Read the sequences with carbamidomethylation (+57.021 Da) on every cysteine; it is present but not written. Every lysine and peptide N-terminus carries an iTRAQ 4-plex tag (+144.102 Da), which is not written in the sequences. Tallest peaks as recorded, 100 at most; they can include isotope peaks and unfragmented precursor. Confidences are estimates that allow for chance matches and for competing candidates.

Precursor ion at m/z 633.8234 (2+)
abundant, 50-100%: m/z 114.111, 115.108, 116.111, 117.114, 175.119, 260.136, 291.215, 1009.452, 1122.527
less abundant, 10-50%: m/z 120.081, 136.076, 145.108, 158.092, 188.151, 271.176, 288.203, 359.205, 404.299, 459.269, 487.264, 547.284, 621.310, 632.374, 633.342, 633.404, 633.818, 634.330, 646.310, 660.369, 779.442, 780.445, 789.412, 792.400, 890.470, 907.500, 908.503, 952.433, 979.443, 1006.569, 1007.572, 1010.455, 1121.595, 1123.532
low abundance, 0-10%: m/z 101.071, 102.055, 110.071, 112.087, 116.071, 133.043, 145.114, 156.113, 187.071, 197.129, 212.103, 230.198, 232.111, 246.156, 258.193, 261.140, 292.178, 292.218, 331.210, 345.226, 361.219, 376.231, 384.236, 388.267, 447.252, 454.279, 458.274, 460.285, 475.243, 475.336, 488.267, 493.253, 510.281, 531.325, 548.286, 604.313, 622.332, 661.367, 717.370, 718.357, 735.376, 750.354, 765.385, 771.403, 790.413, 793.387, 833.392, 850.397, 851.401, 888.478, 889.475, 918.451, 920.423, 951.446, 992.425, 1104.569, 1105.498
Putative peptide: IGCGNFGELR 0.99
Mods: only the fixed ones; Calculated monoisotopic mass: 1265.6308 Da; Precursor mass error: +1.1 ppm; Share of listed intensity explained: 51%; Bond coverage: 9 of 9; Observed mass: 1265.632 Da; Stretches of unproven order: none
Assigned peaks:
m/z 116.111: tag reporter
m/z 117.114: tag reporter
m/z 114.111: tag reporter
m/z 115.108: tag reporter
m/z 1009.452: y9
m/z 175.119: y1
m/z 633.818: p++
m/z 145.108: whole tag
m/z 288.203: y2
m/z 1010.455: y9 iso1
m/z 792.400: y7
m/z 646.310: b5
m/z 271.176: y2-NH3
m/z 158.092: y1-NH3
m/z 979.443: b8
m/z 120.081: immonium F
m/z 952.433: y8
m/z 258.193: b1
m/z 230.198: a1
m/z 850.397: b7
m/z 793.387: b6
m/z 133.043: immonium C(cam)
m/z 102.055: immonium E
m/z 447.252: a3
m/z 475.243: b3
m/z 735.376: y6
m/z 851.401: b7 iso1
m/z 992.425: y9-NH3
m/z 951.446: a8
m/z 717.370: y6-H2O
m/z 765.385: a6
m/z 718.357: y6-NH3
m/z 604.313: y5-NH3
m/z 112.087: immonium R-NH3

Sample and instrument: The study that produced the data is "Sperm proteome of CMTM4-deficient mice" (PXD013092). The material is from Mus musculus. Sample conditions: material: sperm; itraq mix: Cmtm4 knockout and wild type. The protein sample was treated with trypsin for digestion. Recorded on Q Exactive.